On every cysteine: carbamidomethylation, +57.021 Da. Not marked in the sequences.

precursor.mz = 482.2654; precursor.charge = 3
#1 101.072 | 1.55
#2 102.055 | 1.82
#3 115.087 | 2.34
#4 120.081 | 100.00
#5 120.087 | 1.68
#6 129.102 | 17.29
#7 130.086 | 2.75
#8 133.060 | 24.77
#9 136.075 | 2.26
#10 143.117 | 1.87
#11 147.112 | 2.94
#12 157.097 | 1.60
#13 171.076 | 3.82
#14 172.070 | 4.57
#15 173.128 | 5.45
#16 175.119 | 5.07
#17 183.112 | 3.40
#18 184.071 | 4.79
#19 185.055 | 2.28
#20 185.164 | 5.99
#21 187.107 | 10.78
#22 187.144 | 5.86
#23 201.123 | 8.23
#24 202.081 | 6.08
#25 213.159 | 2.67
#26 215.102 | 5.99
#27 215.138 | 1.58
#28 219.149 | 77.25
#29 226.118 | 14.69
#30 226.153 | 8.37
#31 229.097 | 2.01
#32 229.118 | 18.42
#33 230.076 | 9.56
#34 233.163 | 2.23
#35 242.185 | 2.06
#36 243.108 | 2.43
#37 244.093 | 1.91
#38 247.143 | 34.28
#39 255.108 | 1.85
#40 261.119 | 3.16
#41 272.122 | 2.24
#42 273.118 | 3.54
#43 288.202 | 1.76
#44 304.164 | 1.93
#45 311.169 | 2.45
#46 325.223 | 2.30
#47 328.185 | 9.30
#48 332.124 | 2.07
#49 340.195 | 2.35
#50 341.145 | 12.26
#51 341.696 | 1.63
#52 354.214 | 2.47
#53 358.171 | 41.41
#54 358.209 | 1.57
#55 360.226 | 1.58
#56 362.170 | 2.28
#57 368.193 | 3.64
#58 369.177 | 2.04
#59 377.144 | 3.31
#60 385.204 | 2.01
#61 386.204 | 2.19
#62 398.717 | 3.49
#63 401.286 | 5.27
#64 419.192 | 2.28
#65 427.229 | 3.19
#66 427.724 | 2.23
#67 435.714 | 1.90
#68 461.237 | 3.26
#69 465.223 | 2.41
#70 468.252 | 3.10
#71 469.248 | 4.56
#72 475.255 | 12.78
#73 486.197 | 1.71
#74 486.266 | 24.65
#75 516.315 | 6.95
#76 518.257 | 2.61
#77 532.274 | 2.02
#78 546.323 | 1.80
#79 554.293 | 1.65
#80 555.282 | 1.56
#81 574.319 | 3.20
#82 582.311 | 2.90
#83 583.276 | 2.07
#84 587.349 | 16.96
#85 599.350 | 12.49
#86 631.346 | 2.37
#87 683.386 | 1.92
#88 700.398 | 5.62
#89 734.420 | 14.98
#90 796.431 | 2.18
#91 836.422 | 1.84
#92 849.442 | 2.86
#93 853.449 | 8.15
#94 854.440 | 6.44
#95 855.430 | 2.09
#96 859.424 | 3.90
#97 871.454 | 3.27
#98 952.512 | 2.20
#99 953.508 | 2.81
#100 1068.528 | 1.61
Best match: FVIDVGNTLKPQN
Est. probability: 0.99
Molecular formula: C65H105N17O20
Matched intensity: 75%
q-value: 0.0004
Order taken from the database: F1-V2
Fragment annotation:
  133.060 y1+
  261.119 y2+
  358.171 y3+
  486.266 y4+
  599.350 y5+
  700.398 y6+
  871.454 y8+
  247.143 b2+
  360.226 b3+
  475.255 b4+
  574.319 b5+
  631.346 b6+
  243.108 y2-H2O+
  244.093 y2-NH3+
  341.145 y3-NH3+
  468.252 y4-H2O+
  341.696 y6-H2O++
  796.431 y7-H2O+
  398.717 y7-H2O++
  853.449 y8-H2O+
  854.440 y8-NH3+
  427.229 y8-H2O++
  427.724 y8-NH3++
  952.512 y9-H2O+
  953.508 y9-NH3+
  1068.528 y10-NH3+
  219.149 a2+
  129.102 internal VG-CO
  157.097 internal VG
  172.070 internal GN
  185.164 internal VI-CO
  187.107 internal DV-CO
  187.144 internal TL-CO
  201.123 internal ID-CO
  213.159 internal VI
  215.102 internal DV
  215.138 internal TL
  226.118 internal PQ
  226.153 internal KP
  229.118 internal ID
  242.185 internal LK
  255.108 internal GNT-H2O
  272.122 internal DVG
  273.118 internal GNT
  328.185 internal VID
  354.214 internal KPQ
  385.204 internal IDVG
  386.204 internal GNTL
  101.072 imm(Q)
  120.081 imm(F)
Likely interfering peptide: NDFADLLR (2+), giving y1+ 175.119, b2+ 230.076, y2+ 288.202, b3+ 377.144, y3+ 401.286, y4+ 516.315, y5+ 587.349, y6+ 734.420, y7+ 849.442

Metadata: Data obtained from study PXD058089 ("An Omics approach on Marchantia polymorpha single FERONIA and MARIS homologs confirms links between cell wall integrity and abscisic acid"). This one is from Marchantia polymorpha. Conditions of this sample: run type: fraction series; material: thallus with rhizoids; pooled conditions: Tak-1, Tak-2, Mpfer-1, Mpmri-1; extract: strong cation exchange fractionation; fraction: SCX fraction 6. Enzyme used for proteolysis: trypsin. Instrument used: Q Exactive Plus. Fragmentation used: HCD.